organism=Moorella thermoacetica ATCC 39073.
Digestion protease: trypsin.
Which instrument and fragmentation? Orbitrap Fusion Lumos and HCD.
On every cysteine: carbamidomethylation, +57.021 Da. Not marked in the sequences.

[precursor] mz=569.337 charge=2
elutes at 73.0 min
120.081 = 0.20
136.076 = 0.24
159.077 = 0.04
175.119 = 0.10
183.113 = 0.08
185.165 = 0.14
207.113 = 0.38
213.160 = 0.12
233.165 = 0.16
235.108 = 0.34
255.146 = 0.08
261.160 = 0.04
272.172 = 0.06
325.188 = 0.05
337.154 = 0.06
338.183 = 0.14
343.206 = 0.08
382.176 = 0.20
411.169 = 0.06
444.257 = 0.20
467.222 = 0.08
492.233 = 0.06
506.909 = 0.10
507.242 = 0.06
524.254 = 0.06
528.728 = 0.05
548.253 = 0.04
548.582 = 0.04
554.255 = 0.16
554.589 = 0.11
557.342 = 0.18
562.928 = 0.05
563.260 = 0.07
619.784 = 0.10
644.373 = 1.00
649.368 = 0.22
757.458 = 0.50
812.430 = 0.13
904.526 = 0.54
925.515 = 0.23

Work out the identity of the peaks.
175.119 = y1; 338.183 = y2; 649.368 = y5; 325.188 = y5^2+; 812.430 = y6; 925.515 = y7; 213.160 = b2; 185.165 = a2; 136.076 = Y immonium

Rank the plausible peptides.
VILYPLTYR
ID confidence: 0.99
Likely interfering peptide: AYFISLTAPR, 2+, precursor 569.82. Ions: 235.108 = b2; 272.172 = y2; 343.206 = y3; 382.176 = b3; 444.257 = y4; 557.342 = y5; 644.373 = y6; 757.458 = y7; 904.526 = y8